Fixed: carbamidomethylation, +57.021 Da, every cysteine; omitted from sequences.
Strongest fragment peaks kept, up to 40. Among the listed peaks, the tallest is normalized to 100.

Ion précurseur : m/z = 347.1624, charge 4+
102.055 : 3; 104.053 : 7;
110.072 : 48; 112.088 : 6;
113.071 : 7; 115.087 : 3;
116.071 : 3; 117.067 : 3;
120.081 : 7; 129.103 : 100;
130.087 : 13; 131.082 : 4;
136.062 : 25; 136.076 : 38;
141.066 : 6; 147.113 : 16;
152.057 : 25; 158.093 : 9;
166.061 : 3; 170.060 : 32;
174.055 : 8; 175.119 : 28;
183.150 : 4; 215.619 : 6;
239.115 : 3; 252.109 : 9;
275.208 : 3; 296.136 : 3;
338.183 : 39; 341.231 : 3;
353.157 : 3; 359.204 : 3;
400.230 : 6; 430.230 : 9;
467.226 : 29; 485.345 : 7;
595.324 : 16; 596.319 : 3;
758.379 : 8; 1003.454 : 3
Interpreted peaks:
y1 175.119
y2 338.183
y3 467.226
y4 595.324
y5 758.379
y7 1003.454
y1-NH3 158.093
a2 117.067
int. TH 239.115
int. HN 252.109
int. GTH 296.136
int. THN 353.157
imm E 102.055
imm M 104.053
imm H 110.072
imm R-NH3 112.088
imm Y 136.076
Top hit: SGTHNMYKEYR (almost certain, 99%)
Share of listed intensity explained: 47% | Bond coverage: 6 of 10 | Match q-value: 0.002 | Species: Neurospora crassa | Measured neutral mass: 1384.620 Da | Order taken from the database: S1-H4, N5-M6

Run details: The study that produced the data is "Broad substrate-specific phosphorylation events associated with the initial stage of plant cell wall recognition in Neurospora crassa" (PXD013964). Species: Neurospora crassa. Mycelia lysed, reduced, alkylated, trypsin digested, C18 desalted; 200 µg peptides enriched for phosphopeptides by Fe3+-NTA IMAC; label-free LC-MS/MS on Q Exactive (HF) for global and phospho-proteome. Experimental condition: strain: FGSC 2489; genotype: wild type; medium: Vogel's salts, pre-grown on 2% sucrose; treatment: D-xylose; dose: 2 mM; time: 2 minute. Digest: trypsin.